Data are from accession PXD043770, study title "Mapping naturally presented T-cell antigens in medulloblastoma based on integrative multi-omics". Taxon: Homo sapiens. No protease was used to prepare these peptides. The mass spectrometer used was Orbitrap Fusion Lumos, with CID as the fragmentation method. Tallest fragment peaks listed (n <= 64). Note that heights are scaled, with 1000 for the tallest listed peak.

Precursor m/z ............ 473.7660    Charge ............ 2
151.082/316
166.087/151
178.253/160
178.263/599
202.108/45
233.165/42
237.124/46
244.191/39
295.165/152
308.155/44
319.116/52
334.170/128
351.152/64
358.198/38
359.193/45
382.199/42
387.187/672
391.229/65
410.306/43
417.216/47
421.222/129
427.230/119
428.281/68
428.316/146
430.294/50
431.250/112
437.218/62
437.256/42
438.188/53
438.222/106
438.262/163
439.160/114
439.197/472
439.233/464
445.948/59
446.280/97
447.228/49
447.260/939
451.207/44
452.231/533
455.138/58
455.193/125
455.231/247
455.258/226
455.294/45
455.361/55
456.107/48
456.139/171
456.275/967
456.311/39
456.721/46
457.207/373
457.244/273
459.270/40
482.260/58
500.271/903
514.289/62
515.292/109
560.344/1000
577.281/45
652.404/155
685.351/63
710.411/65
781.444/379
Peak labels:
166.087	y(1)
237.124	y(2)
447.260	y(4)
560.344	y(5)
387.187	b(4)
500.271	b(5)
710.411	b(7)
781.444	b(8)
482.260	b(5)-H2O
359.193	a(4)
Match: STPTLIPAF
Posterior probability: 99%
Molecular formula: C45H71N9O13
Error: +0.3 ppm
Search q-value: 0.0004